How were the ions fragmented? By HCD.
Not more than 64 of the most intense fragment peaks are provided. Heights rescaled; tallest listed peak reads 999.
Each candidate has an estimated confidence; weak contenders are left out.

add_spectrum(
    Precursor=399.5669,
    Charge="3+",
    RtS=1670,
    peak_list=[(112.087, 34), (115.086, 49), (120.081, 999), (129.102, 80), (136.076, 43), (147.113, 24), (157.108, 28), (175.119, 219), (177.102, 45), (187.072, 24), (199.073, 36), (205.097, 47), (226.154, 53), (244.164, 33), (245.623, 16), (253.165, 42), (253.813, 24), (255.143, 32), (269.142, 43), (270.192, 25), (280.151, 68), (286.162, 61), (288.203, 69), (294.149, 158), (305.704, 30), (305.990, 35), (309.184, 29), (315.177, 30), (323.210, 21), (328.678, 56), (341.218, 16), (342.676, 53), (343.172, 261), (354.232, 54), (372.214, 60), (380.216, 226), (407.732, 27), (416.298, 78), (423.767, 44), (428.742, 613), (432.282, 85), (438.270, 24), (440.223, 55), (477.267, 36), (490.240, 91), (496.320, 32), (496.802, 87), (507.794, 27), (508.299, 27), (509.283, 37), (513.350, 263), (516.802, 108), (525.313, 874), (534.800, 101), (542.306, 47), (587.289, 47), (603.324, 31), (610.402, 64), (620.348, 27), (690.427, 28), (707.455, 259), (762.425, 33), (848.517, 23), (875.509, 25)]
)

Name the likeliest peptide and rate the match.
FGERPPPKRL
Certainty: confident
Other contenders: none

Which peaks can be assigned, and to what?
  120.08 Imm-F
  525.31 y9^2+
  513.35 y4
  343.17 internal-GER
  707.46 y6
  294.15 b5^2+
  516.80 y9-NH3^2+
  490.24 b4
  496.80 y8^2+
  432.28 y7^2+
  416.30 y3
  288.20 y2
  610.40 y5
  440.22 internal-GERP
  354.23 y6^2+
  226.15 internal-PK
  342.68 b6^2+
  587.29 b5
  205.10 b2
  177.10 a2
  423.77 y7-NH3^2+
  112.09 Imm-R-NH3
  496.32 y4-NH3
  305.70 y5^2+
  690.43 y6-NH3
  270.19 y2-H2O
  187.07 internal-GE
  323.21 internal-PPK
  245.62 b4^2+

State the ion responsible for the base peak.
m/z: 120.081 | Ion: Imm-F | Description: the immonium ion of phenylalanine